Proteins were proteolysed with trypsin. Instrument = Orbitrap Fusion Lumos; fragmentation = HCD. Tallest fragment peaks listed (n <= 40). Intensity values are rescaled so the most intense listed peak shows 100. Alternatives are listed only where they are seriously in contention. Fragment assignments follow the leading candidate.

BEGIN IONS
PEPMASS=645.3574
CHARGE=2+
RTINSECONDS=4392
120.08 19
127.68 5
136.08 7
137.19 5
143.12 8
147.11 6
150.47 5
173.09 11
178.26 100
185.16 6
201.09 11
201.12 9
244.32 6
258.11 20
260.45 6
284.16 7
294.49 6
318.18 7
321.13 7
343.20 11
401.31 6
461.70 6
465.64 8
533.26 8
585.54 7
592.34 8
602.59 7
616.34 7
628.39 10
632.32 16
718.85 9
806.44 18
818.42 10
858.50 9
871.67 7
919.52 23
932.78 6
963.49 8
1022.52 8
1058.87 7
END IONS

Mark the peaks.
y1 at 147.11; y5 at 592.34; y7 at 806.44; y8 at 919.52; b2 at 201.09; b3 at 258.11; a2 at 173.09; immonium F at 120.08

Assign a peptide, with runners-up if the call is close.
1) AEGLLDVFQAVK	0.99

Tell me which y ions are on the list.
y1, y5, y7 and y8.